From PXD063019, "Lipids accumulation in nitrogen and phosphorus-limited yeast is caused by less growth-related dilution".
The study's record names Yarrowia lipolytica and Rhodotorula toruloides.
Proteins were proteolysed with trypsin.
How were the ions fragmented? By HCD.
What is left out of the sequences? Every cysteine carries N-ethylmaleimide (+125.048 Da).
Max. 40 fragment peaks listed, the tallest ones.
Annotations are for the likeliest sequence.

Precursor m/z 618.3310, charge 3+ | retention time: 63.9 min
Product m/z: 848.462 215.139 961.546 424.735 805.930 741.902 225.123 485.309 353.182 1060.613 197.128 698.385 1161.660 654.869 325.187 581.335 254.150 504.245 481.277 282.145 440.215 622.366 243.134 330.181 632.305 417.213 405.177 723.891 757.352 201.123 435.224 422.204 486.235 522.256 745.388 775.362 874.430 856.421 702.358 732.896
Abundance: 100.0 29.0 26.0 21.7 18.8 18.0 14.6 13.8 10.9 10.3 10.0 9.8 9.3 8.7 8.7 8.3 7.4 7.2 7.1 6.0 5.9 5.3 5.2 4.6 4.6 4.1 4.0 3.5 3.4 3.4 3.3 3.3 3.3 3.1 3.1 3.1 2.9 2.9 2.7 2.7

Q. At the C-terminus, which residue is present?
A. Lysine [K].

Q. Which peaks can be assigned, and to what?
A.
| m/z | ion |
|---|---|
| 201.123 | int. TV |
| 215.139 | a2 |
| 225.123 | b2-H2O |
| 243.134 | b2 |
| 282.145 | b3-H2O |
| 353.182 | b4-H2O |
| 424.735 | y7²⁺ |
| 435.224 | int. SFTV |
| 440.215 | b5-H2O |
| 481.277 | y8²⁺ |
| 485.309 | y4 |
| 581.335 | y10²⁺ |
| 622.366 | y5 |
| 654.869 | y11²⁺ |
| 698.385 | y12²⁺ |
| 702.358 | int. PEHPQL |
| 732.896 | y13-H2O²⁺ |
| 741.902 | y13²⁺ |
| 775.362 | b8-H2O |
| 805.930 | y15²⁺ |
| 848.462 | y7 |
| 874.430 | b9-H2O |
| 961.546 | y8 |
| 1060.613 | y9 |
| 1161.660 | y10 |

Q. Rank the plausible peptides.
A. ELGASSFTVIPEHPQLK
Confidence: 99%

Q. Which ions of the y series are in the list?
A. y4, y5, y7, y8, y9, y10, y11, y12, y13 and y15.

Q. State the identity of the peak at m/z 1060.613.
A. m/z: 1060.613 | Ion: y9 | Description: the last 9 residues (VIPEHPQLK), charge 1+

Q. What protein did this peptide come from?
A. Folylpolyglutamate synthase (AAT19DRAFT_14803, A0A2T0A8V6, Rhodotorula toruloides), residues 257 to 273 (other genes whose proteins hold it: 1).